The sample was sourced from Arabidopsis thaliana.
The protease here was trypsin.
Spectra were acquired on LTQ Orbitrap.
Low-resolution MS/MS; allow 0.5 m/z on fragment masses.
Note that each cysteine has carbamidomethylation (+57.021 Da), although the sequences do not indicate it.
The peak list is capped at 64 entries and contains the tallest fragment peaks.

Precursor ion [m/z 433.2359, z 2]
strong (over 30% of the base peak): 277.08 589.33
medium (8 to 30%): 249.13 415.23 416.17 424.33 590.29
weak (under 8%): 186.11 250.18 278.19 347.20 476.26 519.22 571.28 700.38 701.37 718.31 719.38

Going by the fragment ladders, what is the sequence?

For the precursor at m/z 433.2359 in charge state 2+, the neutral mass is 864.457 Da.

y series, reading in from the C-terminus, initial value water plus a proton (19.018):
y(n) 347.20: +328.18 = an unresolved gap
y(n) 476.26: +129.06 = E
y(n) 589.33: +113.07 = L/I
y(n) 718.31: +128.98 = E
From the end of the y ladder to the whole peptide (MH+): 147.15 = F

We read the b series from the N-terminus, starting from a proton (1.007):
b2 277.08: +276.07 = possibly E + F, or E + M(+15.99), or L/I + Y
b4 519.22: +242.14 = possibly E + L/I, or K/Q + N
b6 719.38: +200.16 = possibly A + E, or L/I + S, or T + V
Delta mass, final b ion to full peptide (MH+ minus water): 128.07 = K/Q

Sequence with mass gaps: FELE[gap 200.16](K/Q). Each L may be isoleucine.

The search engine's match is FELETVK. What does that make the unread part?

TV weighs 200.116, for the gap of 200.16.
Its calculated mass is 864.459 Da, and the precursor gives 864.457.

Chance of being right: 99%
Assignments:
589.33,y5
277.08,b2
249.13,a2
590.29,y5 iso1
424.33,parent-H2O 2+
718.31,y6
476.26,y4
347.20,y3
719.38,b6
571.28,y5-H2O
700.38,y6-H2O
519.22,b4